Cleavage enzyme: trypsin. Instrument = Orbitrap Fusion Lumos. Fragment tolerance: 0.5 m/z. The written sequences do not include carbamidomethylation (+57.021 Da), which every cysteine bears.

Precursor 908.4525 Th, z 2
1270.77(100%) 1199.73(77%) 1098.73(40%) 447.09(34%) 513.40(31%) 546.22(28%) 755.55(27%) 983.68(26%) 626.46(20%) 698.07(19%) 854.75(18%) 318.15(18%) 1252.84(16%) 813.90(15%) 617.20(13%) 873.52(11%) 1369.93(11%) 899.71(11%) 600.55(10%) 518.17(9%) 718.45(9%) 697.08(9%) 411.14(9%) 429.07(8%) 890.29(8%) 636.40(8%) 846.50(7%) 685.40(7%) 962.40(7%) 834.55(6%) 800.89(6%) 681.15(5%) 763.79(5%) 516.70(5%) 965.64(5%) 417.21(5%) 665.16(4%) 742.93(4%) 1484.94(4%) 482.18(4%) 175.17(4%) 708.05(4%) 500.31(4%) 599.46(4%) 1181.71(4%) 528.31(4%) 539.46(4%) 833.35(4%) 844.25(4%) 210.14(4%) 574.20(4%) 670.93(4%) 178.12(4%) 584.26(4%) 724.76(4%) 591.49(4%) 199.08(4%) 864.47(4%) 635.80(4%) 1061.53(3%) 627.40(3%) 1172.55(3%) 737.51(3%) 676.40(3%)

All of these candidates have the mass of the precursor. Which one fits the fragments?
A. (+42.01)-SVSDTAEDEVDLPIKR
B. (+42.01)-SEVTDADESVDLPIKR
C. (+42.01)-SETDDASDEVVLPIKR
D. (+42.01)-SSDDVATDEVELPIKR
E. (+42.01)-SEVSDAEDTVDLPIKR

Candidate D.

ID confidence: 99%
Assignments: y(1) (175.17), b(2)-H2O (199.08), b(4)-H2O (429.07), b(4) (447.09), y(4) (513.40), a(5) (518.17), b(5)-H2O (528.31), b(5) (546.22), y(10)++ (600.55), b(6) (617.20), y(5) (626.46), y(5) M+1 (627.40), y(12)-H2O++ (676.40), y(12)++ (685.40), b(7) (718.45), y(6)-H2O (737.51), y(13)++ (742.93), y(6) (755.55), b(8) (833.35), y(7) (854.75), p-H2O++ (899.71), b(9) (962.40), y(8)-H2O (965.64), y(8) (983.68), b(10) (1061.53), y(9) (1098.73), b(11)-H2O (1172.55), y(10)-H2O (1181.71), y(10) (1199.73), y(11)-H2O (1252.84), y(11) (1270.77), y(12) (1369.93), y(13) (1484.94)